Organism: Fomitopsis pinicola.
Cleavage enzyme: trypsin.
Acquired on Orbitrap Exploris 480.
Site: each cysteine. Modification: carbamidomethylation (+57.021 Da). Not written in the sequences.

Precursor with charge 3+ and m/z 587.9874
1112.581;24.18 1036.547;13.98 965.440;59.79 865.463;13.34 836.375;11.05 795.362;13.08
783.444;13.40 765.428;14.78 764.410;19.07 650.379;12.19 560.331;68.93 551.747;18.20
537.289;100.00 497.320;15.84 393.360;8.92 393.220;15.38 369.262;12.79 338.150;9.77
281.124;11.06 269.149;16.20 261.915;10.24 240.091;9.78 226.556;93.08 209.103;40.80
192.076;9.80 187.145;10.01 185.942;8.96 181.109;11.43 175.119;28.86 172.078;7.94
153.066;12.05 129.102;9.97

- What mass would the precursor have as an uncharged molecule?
  Neutral mass: 1760.940 Da; formula: (m/z − 1.00728) × 3.

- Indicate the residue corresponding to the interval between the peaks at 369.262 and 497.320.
  The gap amounts to 128.058; the matching residue is glutamine (Q) at residue mass 128.059.

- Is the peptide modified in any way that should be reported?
  None.

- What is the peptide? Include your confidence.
  1. RIVQTQGNTNIPQHR 99%

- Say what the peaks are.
    175.119 y1
  269.149 y4^2+
  369.262 b3
  497.320 b4
  537.289 y4
  650.379 y5
  764.410 y6
  765.428 b7-H2O
  783.444 b7
  865.463 y7
  1036.547 y9
  1112.581 b10

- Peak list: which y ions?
  y1, y4, y5, y6, y7 and y9.

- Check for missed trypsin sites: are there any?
  1 altogether: after R1.